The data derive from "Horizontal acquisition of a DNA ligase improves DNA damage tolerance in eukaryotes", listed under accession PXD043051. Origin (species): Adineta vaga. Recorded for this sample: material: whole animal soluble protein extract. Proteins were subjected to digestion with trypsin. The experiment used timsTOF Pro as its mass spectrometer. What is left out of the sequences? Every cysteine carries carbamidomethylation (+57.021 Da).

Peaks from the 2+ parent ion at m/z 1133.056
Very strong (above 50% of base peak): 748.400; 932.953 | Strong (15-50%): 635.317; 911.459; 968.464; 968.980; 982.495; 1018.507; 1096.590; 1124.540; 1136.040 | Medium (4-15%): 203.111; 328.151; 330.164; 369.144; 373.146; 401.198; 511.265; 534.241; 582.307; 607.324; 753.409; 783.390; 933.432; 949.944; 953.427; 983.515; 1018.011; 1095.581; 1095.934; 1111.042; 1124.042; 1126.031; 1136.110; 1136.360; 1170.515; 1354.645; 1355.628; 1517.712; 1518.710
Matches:
#1 TEVAPHLYAISDNAYSNMLR [98%]
Modified residues: none; Formula: C99H153N27O32S; Share of listed intensity explained: 65%; Backbone bonds with an ion: 10 of 19; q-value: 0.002; Neutral mass: 2264.097 Da; Order not shown by the fragments: T1-E2, P5-H6, S11-D12, N13-A14, Y15-R20
Matched peaks: 330.164 b3+ | 401.198 b4+ | 511.265 internal PHLY | 582.307 internal PHLYA | 607.324 a6+ | 635.317 b6+ | 748.400 b7+ | 783.390 y6+ | 911.459 b8+ | 932.953 y16++ | 968.464 y8+ | 982.495 b9+ | 1018.011 y18++ | 1095.581 b10+ | 1124.042 parent-H2O++ | 1124.540 parent-NH3++ | 1170.515 y10+ | 1354.645 y12+ | 1517.712 y13+ | 1518.710 y13+ isotope